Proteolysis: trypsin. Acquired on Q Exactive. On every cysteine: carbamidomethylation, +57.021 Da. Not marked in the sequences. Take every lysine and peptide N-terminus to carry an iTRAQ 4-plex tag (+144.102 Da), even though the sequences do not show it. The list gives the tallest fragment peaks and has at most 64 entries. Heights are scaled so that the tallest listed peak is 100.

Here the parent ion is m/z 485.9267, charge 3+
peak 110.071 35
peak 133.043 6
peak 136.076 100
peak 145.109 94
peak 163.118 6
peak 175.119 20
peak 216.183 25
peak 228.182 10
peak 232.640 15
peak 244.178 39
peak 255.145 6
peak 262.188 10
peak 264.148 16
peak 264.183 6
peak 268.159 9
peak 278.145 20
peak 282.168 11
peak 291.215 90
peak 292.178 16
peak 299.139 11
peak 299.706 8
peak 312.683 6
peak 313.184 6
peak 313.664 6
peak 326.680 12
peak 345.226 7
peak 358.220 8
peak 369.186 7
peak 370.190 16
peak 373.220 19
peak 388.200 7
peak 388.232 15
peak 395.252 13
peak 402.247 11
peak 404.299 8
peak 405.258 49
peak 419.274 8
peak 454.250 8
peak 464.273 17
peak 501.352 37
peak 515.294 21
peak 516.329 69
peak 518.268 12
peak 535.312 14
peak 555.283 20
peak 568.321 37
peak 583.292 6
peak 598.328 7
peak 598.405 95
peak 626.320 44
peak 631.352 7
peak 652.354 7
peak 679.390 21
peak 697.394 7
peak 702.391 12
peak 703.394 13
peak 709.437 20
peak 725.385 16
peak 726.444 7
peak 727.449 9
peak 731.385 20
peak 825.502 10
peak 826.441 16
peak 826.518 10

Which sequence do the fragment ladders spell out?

A neutral mass of 1454.758 Da follows from the precursor at m/z 485.9267 with charge 3+.

From the C-terminus, the y series, with water plus one proton (19.018) as its origin:
y1 291.215: +272.197 = K(+144.10)
y2 405.258: +114.043 = N
y3 568.321: +163.063 = Y
y4 731.385: +163.064 = Y
Mass difference, last y ion to MH+: 724.38 = an unresolved gap

b series, reading in from the N-terminus, initial value a proton (1.007):
b1 282.168: +281.161 = H with the terminal +144.10
b2 395.252: +113.084 = L/I
b3 555.283: +160.031 = C(+57.02)
b4 626.320: +71.037 = A
b5 725.385: +99.065 = V

Peptide match HLCAVYYNK; calc. mass 1454.758 Da. The mass differences alone cannot distinguish L from I.

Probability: 99%
Assigned peaks: imm Y = 136.076, cleaved tag = 145.109, y1 = 291.215, y2 = 405.258, b4 = 626.320, y3 = 568.321, imm H = 110.071, y4 = 731.385, b3 = 555.283, b3 2+ = 278.145, b5 = 725.385, y2-NH3 = 388.232, b2 = 395.252, b1 = 282.168, a5 = 697.394, a4 = 598.328, b4 2+ = 313.664, imm C(cam) = 133.043